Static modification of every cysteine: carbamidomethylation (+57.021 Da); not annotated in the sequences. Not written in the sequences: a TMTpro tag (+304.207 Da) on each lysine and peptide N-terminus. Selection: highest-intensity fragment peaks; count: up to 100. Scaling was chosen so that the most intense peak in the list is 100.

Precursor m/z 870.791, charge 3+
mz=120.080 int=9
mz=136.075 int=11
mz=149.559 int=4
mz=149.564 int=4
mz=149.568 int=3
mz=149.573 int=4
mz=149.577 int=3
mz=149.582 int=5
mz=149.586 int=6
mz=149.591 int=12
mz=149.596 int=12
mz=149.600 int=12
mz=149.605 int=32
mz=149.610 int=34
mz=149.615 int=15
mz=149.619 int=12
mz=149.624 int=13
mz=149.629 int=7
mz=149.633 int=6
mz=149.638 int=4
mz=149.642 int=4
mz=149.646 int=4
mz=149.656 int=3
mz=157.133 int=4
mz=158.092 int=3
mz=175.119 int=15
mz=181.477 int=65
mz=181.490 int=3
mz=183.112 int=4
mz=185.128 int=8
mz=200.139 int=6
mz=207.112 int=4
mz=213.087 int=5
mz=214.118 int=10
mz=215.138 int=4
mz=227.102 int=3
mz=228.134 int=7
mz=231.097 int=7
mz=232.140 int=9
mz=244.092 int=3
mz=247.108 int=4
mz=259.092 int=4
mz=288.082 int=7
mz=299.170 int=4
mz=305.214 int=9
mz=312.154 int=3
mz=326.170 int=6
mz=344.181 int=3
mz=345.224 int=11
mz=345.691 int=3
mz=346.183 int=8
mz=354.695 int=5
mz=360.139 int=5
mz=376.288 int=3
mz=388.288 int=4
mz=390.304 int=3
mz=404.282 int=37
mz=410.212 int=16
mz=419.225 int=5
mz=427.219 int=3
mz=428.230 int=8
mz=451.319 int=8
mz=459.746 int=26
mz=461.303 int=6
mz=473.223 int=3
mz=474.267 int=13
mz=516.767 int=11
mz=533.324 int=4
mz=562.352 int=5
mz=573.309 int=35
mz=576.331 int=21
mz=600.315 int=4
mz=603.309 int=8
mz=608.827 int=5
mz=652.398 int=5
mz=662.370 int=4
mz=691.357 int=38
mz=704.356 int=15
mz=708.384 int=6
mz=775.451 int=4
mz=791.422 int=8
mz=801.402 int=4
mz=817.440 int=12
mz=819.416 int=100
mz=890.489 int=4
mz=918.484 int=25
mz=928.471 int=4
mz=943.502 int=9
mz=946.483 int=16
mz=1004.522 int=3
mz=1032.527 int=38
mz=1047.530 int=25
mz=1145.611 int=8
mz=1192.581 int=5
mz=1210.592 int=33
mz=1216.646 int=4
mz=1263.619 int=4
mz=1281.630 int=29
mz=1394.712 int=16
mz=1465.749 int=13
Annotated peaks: y1 = 175.119, y2 = 232.140, y3 = 345.224, y4 = 474.267, y5 = 603.309, y6 = 704.356, y7 = 817.440, y8 = 946.483, y9 = 1047.530, y10 = 1210.592, y11 = 1281.630, y12 = 1394.712, y13 = 1465.749, b1 = 404.282, b2 = 461.303, b3 = 576.331, b4 = 691.357, b5 = 819.416, b6 = 918.484, b7 = 1032.527, b8 = 1145.611, b9 = 1216.646, y1-NH3 = 158.092, y8-H2O = 928.471, y10-H2O = 1192.581, y11-H2O = 1263.619, b5-H2O = 801.402, a1 = 376.288, a5 = 791.422, a6 = 890.489, internal LA-CO = 157.133, internal LA = 185.128, internal QV-CO = 200.139, internal TE-H2O = 213.087, internal VN = 214.118, internal LT = 215.138, internal QV = 228.134, internal TE = 231.097, internal DQ = 244.092, internal EE = 259.092, internal GDD = 288.082, internal NLA = 299.170, internal TEL-H2O = 326.170, internal TEL = 344.181, internal TEE = 360.139, internal ALAY = 419.225, internal ELTE = 473.223, imm Y = 136.075, cleaved tag = 305.214
Putative IDs:
  VGDDQVNLALAYTELTEELGR [99%]
Mods: only the fixed ones; Elemental formula: C107[13C]7H185N27[15N]2O40; Calculated monoisotopic mass: 2609.3509 Da; Bond coverage: 20 of 20; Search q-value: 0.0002; Order not fixed by the main ion series: none

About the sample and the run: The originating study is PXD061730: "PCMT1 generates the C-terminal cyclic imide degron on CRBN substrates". Species in the dataset: Homo sapiens and Mus musculus. Sample conditions: run type: fraction series; material: hippocampus; tmt channels: wild type and Crbn knockout mice (4 each); fraction: 4. For digestion, trypsin was used. Note that the data were acquired on Orbitrap Eclipse with HCD fragmentation.